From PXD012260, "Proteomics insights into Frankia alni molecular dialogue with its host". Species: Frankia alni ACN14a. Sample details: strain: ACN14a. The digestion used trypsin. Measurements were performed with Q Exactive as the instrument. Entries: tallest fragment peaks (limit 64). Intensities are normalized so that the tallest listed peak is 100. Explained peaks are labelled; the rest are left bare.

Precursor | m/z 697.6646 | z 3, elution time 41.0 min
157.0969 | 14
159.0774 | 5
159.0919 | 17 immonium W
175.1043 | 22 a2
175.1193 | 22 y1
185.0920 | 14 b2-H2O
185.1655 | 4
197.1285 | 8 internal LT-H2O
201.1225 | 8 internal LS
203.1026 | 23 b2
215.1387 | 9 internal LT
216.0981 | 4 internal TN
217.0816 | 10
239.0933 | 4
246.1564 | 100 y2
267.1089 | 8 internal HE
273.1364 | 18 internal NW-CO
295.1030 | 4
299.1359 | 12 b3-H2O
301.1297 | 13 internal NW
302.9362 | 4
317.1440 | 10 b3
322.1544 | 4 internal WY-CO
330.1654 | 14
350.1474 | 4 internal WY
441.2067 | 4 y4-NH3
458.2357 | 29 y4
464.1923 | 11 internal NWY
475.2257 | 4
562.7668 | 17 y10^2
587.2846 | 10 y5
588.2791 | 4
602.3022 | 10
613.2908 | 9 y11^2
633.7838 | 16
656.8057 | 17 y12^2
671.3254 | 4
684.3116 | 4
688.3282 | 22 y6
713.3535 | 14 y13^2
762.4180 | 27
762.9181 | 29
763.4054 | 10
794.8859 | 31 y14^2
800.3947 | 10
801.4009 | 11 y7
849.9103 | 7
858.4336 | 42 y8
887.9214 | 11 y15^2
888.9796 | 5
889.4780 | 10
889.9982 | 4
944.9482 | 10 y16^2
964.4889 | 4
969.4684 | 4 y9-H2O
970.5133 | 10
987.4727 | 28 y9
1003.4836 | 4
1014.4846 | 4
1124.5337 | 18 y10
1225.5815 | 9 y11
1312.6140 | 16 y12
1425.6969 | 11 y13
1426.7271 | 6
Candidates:
#1 TTNWYLSTHEGLTEPDAR (prob. 0.99)
Modified residues: none
Molecular formula: C91H135N25O32
Monoisotopic mass: 2089.9705 Da
Precursor error: +0.7 ppm
Backbone bonds with an ion: 15 of 17